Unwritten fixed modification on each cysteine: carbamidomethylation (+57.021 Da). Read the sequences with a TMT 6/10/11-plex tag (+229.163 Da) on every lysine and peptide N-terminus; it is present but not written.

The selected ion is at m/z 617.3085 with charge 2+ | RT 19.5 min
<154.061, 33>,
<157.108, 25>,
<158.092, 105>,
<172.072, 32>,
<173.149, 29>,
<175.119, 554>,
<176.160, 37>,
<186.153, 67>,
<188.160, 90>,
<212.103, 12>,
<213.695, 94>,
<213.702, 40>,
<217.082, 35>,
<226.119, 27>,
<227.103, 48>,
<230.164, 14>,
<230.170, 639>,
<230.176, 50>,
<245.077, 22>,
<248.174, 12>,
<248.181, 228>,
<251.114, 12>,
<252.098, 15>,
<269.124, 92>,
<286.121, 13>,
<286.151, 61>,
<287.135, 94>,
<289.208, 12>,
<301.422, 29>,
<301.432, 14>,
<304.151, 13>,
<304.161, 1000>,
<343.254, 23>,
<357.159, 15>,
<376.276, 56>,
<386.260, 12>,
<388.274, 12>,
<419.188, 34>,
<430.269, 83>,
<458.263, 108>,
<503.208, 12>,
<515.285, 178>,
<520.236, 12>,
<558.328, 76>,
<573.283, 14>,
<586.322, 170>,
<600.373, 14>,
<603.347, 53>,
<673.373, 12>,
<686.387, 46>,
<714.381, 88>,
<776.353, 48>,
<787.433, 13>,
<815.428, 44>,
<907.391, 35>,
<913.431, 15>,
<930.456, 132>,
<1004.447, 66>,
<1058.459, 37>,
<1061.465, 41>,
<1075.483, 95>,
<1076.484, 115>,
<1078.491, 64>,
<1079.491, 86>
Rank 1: PMGAQTDER
Est. probability: 0.99
PTMs: only the fixed ones
Calculated monoisotopic mass: 1232.6022 Da
Error: +0.2 ppm
Explained intensity: 68%
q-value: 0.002
Organism: Mus musculus
Order taken from the database: none
Peak identities: 304.161: y2; 230.170: whole tag; 175.119: y1; 515.285: b3; 586.322: b4; 930.456: b7; 458.263: b2; 158.092: y1-NH3; 287.135: y2-NH3; 714.381: b5; 430.269: a2; 558.328: a4; 286.151: y2-H2O; 776.353: y7; 686.387: a5; 815.428: b6; 907.391: y8; 217.082: internal TD; 419.188: y3; 157.108: y1-H2O; 245.077: internal DE; 913.431: b7-NH3; 787.433: a6; 503.208: y4-NH3; 520.236: y4

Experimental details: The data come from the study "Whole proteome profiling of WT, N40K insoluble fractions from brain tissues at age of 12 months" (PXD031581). The biological material was derived from Mus musculus. Experimental condition: run type: fraction series; material: hippocampus; time: 12 months of age; extract: RIPA-insoluble fraction (8 M urea, 2% SDS); tmt mix: wild type and N40K transgenic; fraction: 29. The digesting enzyme was trypsin. Precursors were fragmented using HCD; instrument: Q Exactive HF.